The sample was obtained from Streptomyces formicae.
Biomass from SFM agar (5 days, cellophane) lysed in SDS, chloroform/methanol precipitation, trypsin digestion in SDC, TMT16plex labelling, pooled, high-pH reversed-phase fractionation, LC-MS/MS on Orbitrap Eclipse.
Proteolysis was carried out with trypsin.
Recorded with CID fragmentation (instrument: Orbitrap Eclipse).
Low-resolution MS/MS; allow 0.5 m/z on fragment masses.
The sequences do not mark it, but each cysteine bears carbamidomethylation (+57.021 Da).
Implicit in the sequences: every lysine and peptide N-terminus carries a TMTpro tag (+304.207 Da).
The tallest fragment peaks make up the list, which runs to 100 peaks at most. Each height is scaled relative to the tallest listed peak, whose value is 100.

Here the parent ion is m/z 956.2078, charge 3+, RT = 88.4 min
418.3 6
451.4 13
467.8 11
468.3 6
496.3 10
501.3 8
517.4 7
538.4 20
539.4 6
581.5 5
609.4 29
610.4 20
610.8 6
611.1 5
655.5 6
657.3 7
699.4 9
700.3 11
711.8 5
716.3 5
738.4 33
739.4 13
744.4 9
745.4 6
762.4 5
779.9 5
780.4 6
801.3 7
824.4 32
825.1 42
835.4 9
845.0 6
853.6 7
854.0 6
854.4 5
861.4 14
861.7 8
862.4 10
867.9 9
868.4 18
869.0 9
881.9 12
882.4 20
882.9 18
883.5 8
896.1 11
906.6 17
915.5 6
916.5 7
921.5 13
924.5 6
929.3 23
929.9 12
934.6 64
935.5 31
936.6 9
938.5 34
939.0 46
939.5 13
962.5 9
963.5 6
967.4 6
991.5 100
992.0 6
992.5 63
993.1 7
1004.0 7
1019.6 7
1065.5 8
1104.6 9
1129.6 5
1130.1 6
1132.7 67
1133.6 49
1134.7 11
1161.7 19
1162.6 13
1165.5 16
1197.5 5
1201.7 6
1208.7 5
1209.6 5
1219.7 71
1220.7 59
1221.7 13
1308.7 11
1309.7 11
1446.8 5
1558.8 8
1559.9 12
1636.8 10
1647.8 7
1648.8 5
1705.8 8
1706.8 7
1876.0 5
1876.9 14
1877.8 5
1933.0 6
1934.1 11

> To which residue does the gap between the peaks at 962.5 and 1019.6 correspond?
The gap is 57.1, which matches glycine (G), residue mass 57.0.

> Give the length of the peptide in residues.
Peptide length = 23 residues.

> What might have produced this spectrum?
IVSTGVTGLSPEIM(ox)GLGPVEASK, almost certain, 99%

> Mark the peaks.
m/z 418.3: b1
m/z 451.4: y1
m/z 467.8: y6(2+)
m/z 496.3: y7(2+)
m/z 517.4: b2
m/z 538.4: y2
m/z 539.4: y2 13C
m/z 581.5: y9(2+)
m/z 609.4: y3
m/z 738.4: y4
m/z 739.4: y4 13C
m/z 744.4: b5-18
m/z 762.4: b5
m/z 779.9: b13(2+)
m/z 824.4: y13(2+)
m/z 853.6: b14(2+)
m/z 868.4: y14(2+)
m/z 882.4: b15(2+)
m/z 915.5: y15-18(2+)
m/z 924.5: y15(2+)
m/z 934.6: y6
m/z 935.5: y6 13C
m/z 939.0: b16(2+)
m/z 962.5: b7
m/z 963.5: b7 13C
m/z 991.5: y7
m/z 1019.6: b8
m/z 1065.5: b19(2+)
m/z 1104.6: y8
m/z 1129.6: b20(2+)
m/z 1132.7: b9
m/z 1133.6: b9 13C
m/z 1161.7: y9
m/z 1162.6: y9 13C
m/z 1165.5: b21(2+)
m/z 1201.7: b10-18
m/z 1208.7: b22(2+)
m/z 1219.7: b10
m/z 1220.7: b10 13C
m/z 1308.7: y10
m/z 1309.7: y10 13C
m/z 1558.8: b13
m/z 1647.8: y13
m/z 1648.8: y13 13C
m/z 1705.8: b14
m/z 1706.8: b14 13C
m/z 1876.0: b16
m/z 1933.0: b17

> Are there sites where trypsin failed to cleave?
None were missed.

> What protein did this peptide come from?
3-ketoacyl-CoA thiolase, Acetyl-CoA acetyltransferase (KY5_3277, A0A291Q9Z2), residues 287 to 309.